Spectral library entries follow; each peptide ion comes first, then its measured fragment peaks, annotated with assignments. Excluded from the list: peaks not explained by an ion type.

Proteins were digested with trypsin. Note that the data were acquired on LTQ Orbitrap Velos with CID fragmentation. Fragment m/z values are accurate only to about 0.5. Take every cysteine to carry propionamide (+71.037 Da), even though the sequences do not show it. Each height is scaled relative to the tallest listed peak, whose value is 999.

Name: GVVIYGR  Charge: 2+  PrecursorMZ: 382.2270
pico 508.41 intens. 999 <y(4)>
pico 607.36 intens. 487 <y(5)>
pico 304.15 intens. 465 <y(5)(2+)>
pico 373.30 intens. 333 <precursor-H2O(2+)>
pico 395.29 intens. 285 <y(3)>
pico 369.28 intens. 229 <b(4)>
pico 256.12 intens. 199 <b(3)>
pico 157.04 intens. 99 <b(2)>
pico 509.38 intens. 88 <y(4)+i>
pico 129.11 intens. 81 <a(2)>
pico 532.34 intens. 66 <b(5)>
pico 232.10 intens. 56 <y(2)>
Reliability: 0.95

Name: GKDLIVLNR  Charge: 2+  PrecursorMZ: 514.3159
pico 501.38 intens. 999 <y(4)>
pico 505.62 intens. 974 <precursor-H2O(2+)>
pico 842.57 intens. 819 <y(7)>
pico 614.48 intens. 698 <y(5)>
pico 727.55 intens. 441 <y(6)>
pico 402.30 intens. 344 <y(3)>
pico 843.59 intens. 320 <y(7)+i>
pico 414.27 intens. 290 <b(4)>
pico 527.39 intens. 272 <b(5)>
pico 626.43 intens. 228 <b(6)>
pico 502.39 intens. 224 <y(4)+i>
pico 615.45 intens. 220 <y(5)+i>
pico 728.53 intens. 156 <y(6)+i>
pico 301.17 intens. 150 <b(3)>
pico 186.08 intens. 138 <b(2)>
pico 739.52 intens. 101 <b(7)>
pico 289.17 intens. 94 <y(2)>
pico 499.40 intens. 86 <a(5)>
pico 396.25 intens. 78 <b(4)-H2O>
pico 283.21 intens. 76 <b(3)-H2O>
pico 528.42 intens. 66 <b(5)+i>
pico 627.44 intens. 65 <b(6)+i>
pico 403.29 intens. 52 <y(3)+i>
pico 385.24 intens. 48 <y(3)-NH3>
pico 415.21 intens. 45 <b(4)+i>
pico 740.57 intens. 42 <b(7)+i>
pico 484.42 intens. 36 <y(4)-NH3>
pico 853.49 intens. 34 <b(8)>
Reliability: 0.99

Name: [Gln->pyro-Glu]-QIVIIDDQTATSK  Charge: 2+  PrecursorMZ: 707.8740
pico 978.51 intens. 999 <y(9)>
pico 865.43 intens. 954 <y(8)>
pico 698.68 intens. 547 <precursor-H2O(2+)>
pico 437.29 intens. 398 <b(4)>
pico 550.44 intens. 291 <b(5)>
pico 409.24 intens. 201 <a(4)>
pico 960.53 intens. 181 <y(9)-H2O>
pico 979.62 intens. 157 <y(9)+i>
pico 750.44 intens. 149 <y(7)>
pico 1091.70 intens. 137 <y(10)>
pico 1062.67 intens. 113 <b(10)-H2O>
Reliability: 0.98

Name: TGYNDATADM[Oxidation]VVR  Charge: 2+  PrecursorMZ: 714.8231
pico 807.44 intens. 999 <y(7)>
pico 635.50 intens. 661 <y(5)>
pico 878.51 intens. 544 <y(8)>
pico 1107.58 intens. 385 <y(10)>
pico 993.54 intens. 378 <y(9)>
pico 808.46 intens. 333 <y(7)+i>
pico 551.21 intens. 308 <b(5)>
pico 879.51 intens. 222 <y(8)+i>
pico 688.37 intens. 203 <y(6)-H2O>
pico 520.32 intens. 203 <y(4)>
pico 622.28 intens. 180 <b(6)>
pico 636.37 intens. 177 <y(5)+i>
pico 1254.53 intens. 167 <b(12)>
pico 1108.58 intens. 157 <y(10)+i>
pico 534.21 intens. 152 <b(5)-NH3>
pico 605.30 intens. 149 <b(6)-NH3>
pico 604.27 intens. 139 <b(6)-H2O>
pico 994.60 intens. 127 <y(9)+i>
pico 776.37 intens. 98 <b(8)-H2O>
pico 533.19 intens. 97 <b(5)-H2O>
pico 1255.65 intens. 96 <b(12)+i>
pico 373.24 intens. 77 <y(3)>
pico 436.21 intens. 77 <b(4)>
pico 909.52 intens. 73 <b(9)>
pico 794.34 intens. 60 <b(8)>
pico 1155.48 intens. 56 <b(11)>
pico 1236.51 intens. 56 <b(12)-H2O>
pico 552.26 intens. 56 <b(5)+i>
pico 664.56 intens. 55 <y(12)(2+)>
pico 322.12 intens. 54 <b(3)>
pico 521.34 intens. 53 <y(4)+i>
pico 274.15 intens. 52 <y(2)>
pico 554.46 intens. 41 <y(10)(2+)>
pico 623.31 intens. 40 <b(6)+i>
Reliability: 0.99